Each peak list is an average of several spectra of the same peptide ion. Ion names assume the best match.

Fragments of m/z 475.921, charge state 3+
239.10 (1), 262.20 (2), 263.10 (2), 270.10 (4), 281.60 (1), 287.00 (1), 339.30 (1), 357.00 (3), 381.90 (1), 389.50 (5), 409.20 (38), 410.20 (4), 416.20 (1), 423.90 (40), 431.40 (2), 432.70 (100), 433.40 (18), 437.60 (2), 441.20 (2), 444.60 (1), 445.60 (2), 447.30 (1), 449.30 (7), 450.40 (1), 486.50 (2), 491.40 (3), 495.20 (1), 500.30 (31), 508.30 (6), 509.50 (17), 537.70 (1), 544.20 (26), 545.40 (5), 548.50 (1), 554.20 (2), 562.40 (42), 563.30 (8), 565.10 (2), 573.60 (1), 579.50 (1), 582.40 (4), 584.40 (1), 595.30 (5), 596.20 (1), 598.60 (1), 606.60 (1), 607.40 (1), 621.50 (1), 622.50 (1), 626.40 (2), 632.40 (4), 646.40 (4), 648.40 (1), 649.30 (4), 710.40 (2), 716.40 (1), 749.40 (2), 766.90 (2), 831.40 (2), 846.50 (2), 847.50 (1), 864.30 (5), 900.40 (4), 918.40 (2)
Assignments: y2 +SR at 262.20; y3 +F at 409.20; y4 +V at 508.30; y5 +S at 595.30; y8 +PGD at 864.30; y8²⁺ at 432.70; b4 at 449.30; b5 +L at 562.40; b9 at 918.40; b10²⁺ +V at 509.50; b12²⁺ +FS at 626.40; y8-H2O²⁺ at 423.90; b5-H2O at 544.20; b10-H2O²⁺ at 500.30; y3 M+1 at 410.20; b4 M+1 at 450.40; b5 M+1 at 563.30; y5 M+1 at 596.20
Top hit: HTPLLPGDSVFSR [confident, 99%]
Mods: none
Formula: C64H100N18O19
Matched intensity: 76%
Cleavages seen: 7 of 12
Taxon: Schizosaccharomyces pombe
Stretches of unproven order: H1-L4, P6-D8

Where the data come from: Sample: Schizosaccharomyces pombe. Which fragmentation method? CID. Expect fragment mass errors of up to 0.5 m/z.